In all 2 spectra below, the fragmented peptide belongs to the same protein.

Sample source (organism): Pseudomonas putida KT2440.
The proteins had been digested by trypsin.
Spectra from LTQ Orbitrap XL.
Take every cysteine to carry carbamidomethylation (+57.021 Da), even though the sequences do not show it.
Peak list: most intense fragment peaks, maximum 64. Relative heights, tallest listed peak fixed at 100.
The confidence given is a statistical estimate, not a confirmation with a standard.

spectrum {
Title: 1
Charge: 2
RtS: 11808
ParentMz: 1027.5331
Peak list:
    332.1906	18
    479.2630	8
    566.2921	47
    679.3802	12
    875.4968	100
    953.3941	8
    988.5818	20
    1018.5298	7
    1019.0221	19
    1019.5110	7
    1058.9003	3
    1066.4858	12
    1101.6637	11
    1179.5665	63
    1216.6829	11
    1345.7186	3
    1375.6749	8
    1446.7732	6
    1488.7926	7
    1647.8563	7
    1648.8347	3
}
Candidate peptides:
#1 KMFSNTEDLLPVISFNAK (prob. 99%)
Assigned peaks: y3 332.19 | y4 479.26 | y5 566.29 | y6 679.38 | y8 875.50 | b8 953.39 | y9 988.58 | parent-18(2+) 1018.53 | parent-17(2+) 1019.02 | b9 1066.49 | y10 1101.66 | b10 1179.57 | y11 1216.68 | y12 1345.72 | b12 1375.67 | y13 1446.77 | b13 1488.79 | y15 1647.86

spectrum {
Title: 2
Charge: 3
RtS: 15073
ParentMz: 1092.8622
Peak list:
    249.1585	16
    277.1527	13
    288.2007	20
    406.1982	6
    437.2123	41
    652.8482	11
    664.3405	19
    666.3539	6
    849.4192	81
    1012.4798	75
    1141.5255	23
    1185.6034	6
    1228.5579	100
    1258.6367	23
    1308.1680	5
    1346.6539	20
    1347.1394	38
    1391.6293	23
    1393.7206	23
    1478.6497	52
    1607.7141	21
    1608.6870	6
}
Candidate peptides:
#1 YIEFIGKEIQTAYLESYSEYGQNIFDR (prob. 99%)
Assigned peaks: a2 249.16 | b2 277.15 | b3 406.20 | y3 437.21 | b11-18(2+) 652.85 | y5 664.34 | b5 666.35 | y7 849.42 | y8 1012.48 | y9 1141.53 | y10 1228.56 | y11 1391.63 | b12 1393.72 | y12 1478.65 | y13 1607.71

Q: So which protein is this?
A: Protein kinase (yeaG, Q88QU0).

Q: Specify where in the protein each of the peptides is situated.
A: YIEFIGKEIQTAYLESYSEYGQNIFDR (475-501), KMFSNTEDLLPVISFNAK (583-600).

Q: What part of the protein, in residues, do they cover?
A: 7% of the protein: 45 of 640 residues.